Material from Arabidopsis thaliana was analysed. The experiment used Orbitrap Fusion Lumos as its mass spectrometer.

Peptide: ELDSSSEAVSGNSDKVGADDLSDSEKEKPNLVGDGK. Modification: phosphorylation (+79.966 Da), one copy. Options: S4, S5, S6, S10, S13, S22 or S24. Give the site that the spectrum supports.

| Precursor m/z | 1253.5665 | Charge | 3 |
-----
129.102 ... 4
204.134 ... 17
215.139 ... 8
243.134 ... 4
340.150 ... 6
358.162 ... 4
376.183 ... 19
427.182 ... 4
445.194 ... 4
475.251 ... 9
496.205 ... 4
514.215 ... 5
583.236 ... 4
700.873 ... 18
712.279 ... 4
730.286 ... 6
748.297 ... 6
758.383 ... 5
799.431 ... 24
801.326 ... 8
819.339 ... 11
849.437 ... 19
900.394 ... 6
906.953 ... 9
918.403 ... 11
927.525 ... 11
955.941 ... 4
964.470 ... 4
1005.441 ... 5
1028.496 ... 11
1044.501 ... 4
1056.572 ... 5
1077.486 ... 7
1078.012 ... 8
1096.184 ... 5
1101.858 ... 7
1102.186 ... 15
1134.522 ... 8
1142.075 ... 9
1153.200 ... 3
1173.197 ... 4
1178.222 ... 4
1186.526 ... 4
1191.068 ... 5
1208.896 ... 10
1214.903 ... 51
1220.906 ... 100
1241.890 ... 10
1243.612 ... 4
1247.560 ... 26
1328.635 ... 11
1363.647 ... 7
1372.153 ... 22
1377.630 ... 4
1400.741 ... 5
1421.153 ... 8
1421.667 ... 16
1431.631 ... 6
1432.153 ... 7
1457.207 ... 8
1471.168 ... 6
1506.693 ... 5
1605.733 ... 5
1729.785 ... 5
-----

It sits on S22: ELDSSSEAVSGNSDKVGADDLS(ph)DSEKEKPNLVGDGK. y13²⁺ at 700.873, y14²⁺ at 758.383 and y13 at 1400.741 can be matched with the modification on S22, but not with it on S24. With the modification on S22 there is a fit to y17²⁺ at 955.941, y20²⁺ at 1077.486 and y22²⁺ at 1191.068; with it on S13 there is not. With the modification on S22 there is a fit to b10 at 1005.441, y20²⁺ at 1077.486 and y22²⁺ at 1191.068; with it on S10 there is not.

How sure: 0.98
Identified fragments: 129.102 -> y1-H2O; 204.134 -> y2; 215.139 -> a2; 243.134 -> b2; 340.150 -> b3-H2O; 358.162 -> b3; 376.183 -> y4; 427.182 -> b4-H2O; 445.194 -> b4; 475.251 -> y5; 514.215 -> b5-H2O; 700.873 -> y13²⁺; 730.286 -> b7-H2O; 748.297 -> b7; 758.383 -> y14²⁺; 799.431 -> y8; 801.326 -> b8-H2O; 819.339 -> b8; 849.437 -> y16-H3PO4²⁺; 900.394 -> b9-H2O; 906.953 -> y17-H3PO4²⁺; 918.403 -> b9; 927.525 -> y9; 955.941 -> y17²⁺; 964.470 -> y18-H3PO4²⁺; 1005.441 -> b10; 1028.496 -> y20-H3PO4²⁺; 1056.572 -> y10; 1077.486 -> y20²⁺; 1134.522 -> y33³⁺; 1142.075 -> y22-H3PO4²⁺; 1191.068 -> y22²⁺; 1220.906 -> precursor-H3PO4³⁺; 1247.560 -> precursor-H2O³⁺; 1328.635 -> y26-H3PO4²⁺; 1372.153 -> y27-H3PO4²⁺; 1377.630 -> y26²⁺; 1400.741 -> y13; 1421.153 -> y27²⁺; 1421.667 -> y27²⁺ M+1; 1431.631 -> b28-H3PO4²⁺; 1432.153 -> b28-H3PO4²⁺ M+1; 1457.207 -> y29-H3PO4²⁺; 1605.733 -> b16